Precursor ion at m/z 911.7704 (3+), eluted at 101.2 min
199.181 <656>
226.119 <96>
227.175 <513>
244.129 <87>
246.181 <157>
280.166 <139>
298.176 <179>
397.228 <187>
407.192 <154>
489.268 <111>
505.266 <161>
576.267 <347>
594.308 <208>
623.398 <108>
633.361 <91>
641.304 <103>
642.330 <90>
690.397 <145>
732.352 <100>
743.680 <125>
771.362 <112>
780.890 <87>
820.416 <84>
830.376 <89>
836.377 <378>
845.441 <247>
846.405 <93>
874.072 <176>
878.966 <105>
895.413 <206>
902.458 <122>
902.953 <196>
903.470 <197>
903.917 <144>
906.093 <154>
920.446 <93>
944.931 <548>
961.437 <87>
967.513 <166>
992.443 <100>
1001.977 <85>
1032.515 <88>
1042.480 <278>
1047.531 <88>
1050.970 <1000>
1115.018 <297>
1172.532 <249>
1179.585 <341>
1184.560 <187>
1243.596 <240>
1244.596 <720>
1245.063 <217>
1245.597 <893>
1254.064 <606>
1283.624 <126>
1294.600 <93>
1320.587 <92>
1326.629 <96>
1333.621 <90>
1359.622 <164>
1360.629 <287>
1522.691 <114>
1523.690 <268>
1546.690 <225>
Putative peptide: IIYDKPDARDPEFMFYNENEVK
Conf.: confident, 99%
Modified residues: none; Formula: C124H181N29O39S; Precursor error: +3.7 ppm; Intensity explained: 51%; Measured neutral mass: 2732.289 Da
Peaks accounted for:
y2 +VK	246.181
y4 +NE	489.268
y6 +NE	732.352
y7 +Y	895.413
y8 +F	1042.480
y10 +FM	1320.587
y12 +PE	1546.690
y15^2 +ARD	944.931
y17^2 +PD	1050.970
y18^2 +K	1115.018
y19^2 +D	1172.532
y20^2 +Y	1254.064
y20^3	836.377
y21^3 +I	874.072
b2 +II	227.175
b4 +YD	505.266
b5 +K	633.361
b7 +PD	845.441
b10^2 +ARD	594.308
b13^2 +PEF	780.890
b14^2 +M	846.405
y20-18^2	1245.063
a2	199.181
precursor-17^3	906.093
internal DK	244.129
internal YDK	407.192

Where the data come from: Taxon: Drosophila melanogaster. Conditions of this sample: strain: S2R+; material: cells; silac mix: Hakai knockdown (heavy) vs lacZ control knockdown (light), forward. The proteins were cleaved with trypsin. Instrument used: Q Exactive Plus. Fragmentation used: HCD.